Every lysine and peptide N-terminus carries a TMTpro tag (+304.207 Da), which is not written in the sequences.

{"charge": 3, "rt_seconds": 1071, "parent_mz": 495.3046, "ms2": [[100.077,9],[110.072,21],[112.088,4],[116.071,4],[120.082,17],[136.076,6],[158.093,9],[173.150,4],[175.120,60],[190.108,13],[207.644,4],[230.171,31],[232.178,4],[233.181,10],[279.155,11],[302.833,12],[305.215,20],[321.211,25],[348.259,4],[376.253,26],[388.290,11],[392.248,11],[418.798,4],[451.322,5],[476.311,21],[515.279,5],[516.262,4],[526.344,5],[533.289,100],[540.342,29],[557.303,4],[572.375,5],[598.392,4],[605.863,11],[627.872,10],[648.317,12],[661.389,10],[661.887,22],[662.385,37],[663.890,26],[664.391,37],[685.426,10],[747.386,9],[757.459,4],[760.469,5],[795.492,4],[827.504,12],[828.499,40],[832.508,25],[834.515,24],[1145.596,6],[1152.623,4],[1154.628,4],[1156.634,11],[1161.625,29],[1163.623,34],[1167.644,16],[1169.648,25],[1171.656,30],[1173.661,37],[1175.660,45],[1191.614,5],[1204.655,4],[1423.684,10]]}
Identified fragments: imm. R-NH3 112.088 | y1-NH3 158.093 | y1 175.120 | tag ion 305.215 | b2^2+ 418.798 | b3^2+ 476.311 | y4-H2O 515.279 | y4-NH3 516.262 | y4 533.289 | b4^2+ 540.342 | b5^2+ 605.863 | y5 648.317 | y6 747.386
Hits:
  KVDQMVR, probability 99%
Modifications: only the fixed ones
Molecular formula: C52[13C]14H116N14[15N]4O17S
Calculated mass: 1482.8838 Da
Precursor error: +5.5 ppm
Taxon: Mus musculus
Precursor neutral mass: 1482.892 Da
Order taken from the database: none

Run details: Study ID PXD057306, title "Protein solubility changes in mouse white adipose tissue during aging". The sample was taken from Mus musculus. Conditions of this sample: run type: fraction series; material: white adipose tissue; fraction: basic pH reverse phase fraction 34. The proteins underwent trypsin digestion. Spectra were acquired by HCD fragmentation; the instrument was Q Exactive HF.